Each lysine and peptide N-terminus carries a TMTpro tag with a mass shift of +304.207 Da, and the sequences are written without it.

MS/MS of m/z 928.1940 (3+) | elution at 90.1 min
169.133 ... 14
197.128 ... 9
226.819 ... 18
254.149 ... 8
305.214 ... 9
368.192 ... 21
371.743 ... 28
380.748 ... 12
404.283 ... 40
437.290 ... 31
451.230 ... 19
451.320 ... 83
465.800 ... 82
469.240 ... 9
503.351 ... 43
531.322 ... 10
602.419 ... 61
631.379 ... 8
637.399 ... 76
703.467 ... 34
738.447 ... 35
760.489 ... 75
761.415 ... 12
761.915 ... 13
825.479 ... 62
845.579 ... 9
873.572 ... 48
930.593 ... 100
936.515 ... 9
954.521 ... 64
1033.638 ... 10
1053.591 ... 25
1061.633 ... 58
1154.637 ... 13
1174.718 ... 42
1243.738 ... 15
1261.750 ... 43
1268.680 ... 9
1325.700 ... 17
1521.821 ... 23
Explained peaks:
y1+ +K	451.320
y2+ +W	637.399
y3+ +T	738.447
y4+ +S	825.479
y5+ +E	954.521
y6+ +V	1053.591
y7+ +T	1154.637
y8+ +N	1268.680
y9+ +G	1325.700
y11+ +PV	1521.821
y11++	761.415
b1+ +V	404.283
b2+ +V	503.351
b3+ +V	602.419
b4+ +T	703.467
b5+ +G	760.489
b6+ +L	873.572
b7+ +G	930.593
b8+ +M	1061.633
b9+ +L	1174.718
b10+ +S	1261.750
y5-H2O+	936.515
b10-H2O+	1243.738
a6+	845.579
a8+	1033.638
int. PV-CO	169.133
int. PV	197.128
int. PVG	254.149
int. PVGN	368.192
int. PVGNT	469.240
intact tag	305.214
y11++ isotope	761.915
Rank 1: VVVTGLGMLSPVGNTVESTWK
Est. probability: 99%
PTMs: only the fixed ones; Molecular formula: C113[13C]14H210N26[15N]4O36S; Calculated monoisotopic mass: 2781.5596 Da; Precursor error: +0.2 ppm; Bonds covered: 19 of 20; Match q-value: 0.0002; Precursor neutral mass: 2781.560 Da; Order not shown by the fragments: P11-V12

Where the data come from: The enzyme used for digestion was trypsin. Analysis was carried out on Orbitrap Fusion Lumos.